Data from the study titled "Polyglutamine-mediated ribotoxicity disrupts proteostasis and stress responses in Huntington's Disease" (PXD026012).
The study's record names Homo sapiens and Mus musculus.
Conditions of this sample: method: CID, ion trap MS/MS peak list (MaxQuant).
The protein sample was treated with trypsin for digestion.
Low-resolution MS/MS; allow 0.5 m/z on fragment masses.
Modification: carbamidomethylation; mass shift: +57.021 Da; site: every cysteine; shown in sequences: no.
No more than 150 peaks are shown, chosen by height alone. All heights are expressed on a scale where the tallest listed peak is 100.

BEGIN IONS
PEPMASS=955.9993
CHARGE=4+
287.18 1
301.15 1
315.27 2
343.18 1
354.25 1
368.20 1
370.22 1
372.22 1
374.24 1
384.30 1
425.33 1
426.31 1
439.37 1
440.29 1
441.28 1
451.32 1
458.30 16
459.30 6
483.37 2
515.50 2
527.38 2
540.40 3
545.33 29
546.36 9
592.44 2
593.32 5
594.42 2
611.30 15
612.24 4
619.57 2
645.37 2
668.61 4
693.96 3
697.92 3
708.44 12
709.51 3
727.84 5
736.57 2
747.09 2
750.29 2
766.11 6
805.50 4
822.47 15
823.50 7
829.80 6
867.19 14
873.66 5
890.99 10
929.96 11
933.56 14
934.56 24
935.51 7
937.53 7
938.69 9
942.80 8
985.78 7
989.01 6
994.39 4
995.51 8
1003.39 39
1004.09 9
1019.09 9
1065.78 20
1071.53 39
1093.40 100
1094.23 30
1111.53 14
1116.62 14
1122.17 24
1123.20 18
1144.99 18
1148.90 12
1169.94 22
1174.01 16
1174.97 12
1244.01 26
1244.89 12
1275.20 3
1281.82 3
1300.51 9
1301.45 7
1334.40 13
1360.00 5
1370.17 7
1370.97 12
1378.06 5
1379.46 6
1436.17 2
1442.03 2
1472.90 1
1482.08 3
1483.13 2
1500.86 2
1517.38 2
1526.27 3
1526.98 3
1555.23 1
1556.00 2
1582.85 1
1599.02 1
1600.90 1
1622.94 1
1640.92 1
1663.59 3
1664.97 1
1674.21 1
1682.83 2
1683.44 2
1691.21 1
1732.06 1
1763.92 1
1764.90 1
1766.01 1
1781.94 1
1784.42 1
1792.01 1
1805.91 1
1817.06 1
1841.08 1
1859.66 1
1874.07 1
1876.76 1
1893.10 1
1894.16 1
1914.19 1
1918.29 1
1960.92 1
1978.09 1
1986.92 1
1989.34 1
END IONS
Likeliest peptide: ATAAPAGAPPQPQDLEFTKLPN[+0.9840]GLVIASLENYSPVSR
Reliability: low
Could also be: ATAAPAGAPPQPQDLEFTKLPNGLVIASLEN[+0.9840]YSPVSR, very low; ATAAPAGAPPQPQ[+0.9840]DLEFTKLPNGLVIASLENYSPVSR, very low; ATAAPAGAPPQ[+0.9840]PQDLEFTKLPNGLVIASLENYSPVSR, very low
Same sequence; the site is what is uncertain.
Ions assigned, taking the likeliest candidate: b20 2+ 1003.39, y5 545.33, b25 2+ 1244.01, y8-NH3 934.56, y33 3+ 1169.94, y4 458.30, y7 822.47, b8 611.30, b11 933.56, y6 or b9 708.44, y5 M+1 546.36, b26 2+ 1300.51, y8-NH3 M+1 935.51, b19-H2O 2+ 937.53, y7 M+1 823.50, y4 M+1 459.30, b28 2+ 1379.46, b18-H2O 2+ 873.66, b8-H2O 593.32, y12 2+ 668.61, b10 805.50, b8 M+1 612.24, b15 2+ 693.96, b7 540.40, y5-H2O 527.38, b6 483.37, b8-H2O M+1 594.42, b18 1763.92, b18 M+1 1764.90